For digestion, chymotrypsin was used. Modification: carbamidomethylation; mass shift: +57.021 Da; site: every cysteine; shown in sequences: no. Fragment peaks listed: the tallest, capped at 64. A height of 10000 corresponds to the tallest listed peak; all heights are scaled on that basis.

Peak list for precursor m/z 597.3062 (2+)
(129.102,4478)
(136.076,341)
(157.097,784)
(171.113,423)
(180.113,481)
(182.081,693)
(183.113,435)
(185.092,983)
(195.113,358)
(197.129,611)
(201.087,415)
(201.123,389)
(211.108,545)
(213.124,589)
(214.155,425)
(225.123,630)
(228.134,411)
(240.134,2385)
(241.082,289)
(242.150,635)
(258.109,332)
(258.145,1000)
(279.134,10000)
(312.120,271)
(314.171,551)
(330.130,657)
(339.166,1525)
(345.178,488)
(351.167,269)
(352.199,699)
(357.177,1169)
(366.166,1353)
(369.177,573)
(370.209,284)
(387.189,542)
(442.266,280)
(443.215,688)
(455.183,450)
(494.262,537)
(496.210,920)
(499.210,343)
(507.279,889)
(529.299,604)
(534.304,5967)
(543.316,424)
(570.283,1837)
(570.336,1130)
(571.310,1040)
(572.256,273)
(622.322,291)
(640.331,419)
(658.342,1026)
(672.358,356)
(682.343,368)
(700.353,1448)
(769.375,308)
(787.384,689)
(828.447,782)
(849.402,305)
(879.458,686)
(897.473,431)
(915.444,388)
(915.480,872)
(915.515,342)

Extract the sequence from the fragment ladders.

The precursor at m/z 597.3062 with charge 2+ has a neutral mass of 1192.598 Da.

y series, reading in from the C-terminus, initial value water plus a proton (19.018):
y1 182.081: +163.063 = Y
y2 279.134: +97.053 = P
y3 366.166: +87.032 = S
y4 494.262: +128.096 = K
Last y -> MH+ (whole peptide): 699.34 = an open gap

The b ions, taken from the N-terminus, build up from a proton (1.007):
b2 258.145: +257.138 = a gap that fits E + K, or R + T (order open)
b3 387.189: +129.044 = E
b5 571.310: +184.121 = a gap that fits A + L/I (order open)
b6 700.353: +129.043 = E
b7 828.447: +128.094 = K
b8 915.480: +87.033 = S
Difference between MH+ less water and the last b ion: 260.11 = a gap that fits L/I + M(+15.99), or P + Y (order open)

What the steps support is [257.138]E[184.121]EKSPY; they leave the rest open.

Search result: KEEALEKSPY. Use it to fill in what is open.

257.138: KE, 257.138 by calculation
184.121: AL, 184.121 by calculation
Total: 1192.598 Da calculated, 1192.598 Da from the precursor.

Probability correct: 0.99
Fragment matches:
- immonium Y, 136.076
- y(1), 182.081
- b(2)-H2O, 240.134
- b(2), 258.145
- y(2), 279.134
- int. EEA-H2O, 312.120
- int. EAL, 314.171
- int. EEA, 330.130
- int. EKS, 345.178
- y(3), 366.166
- b(3)-H2O, 369.177
- b(3), 387.189
- int. ALEK, 442.266
- int. EEAL, 443.215
- y(4), 494.262
- a(5), 543.316
- b(5), 571.310
- a(6), 672.358
- b(6)-H2O, 682.343
- b(6), 700.353
- b(7), 828.447
- b(8)-H2O, 897.473
- b(8), 915.480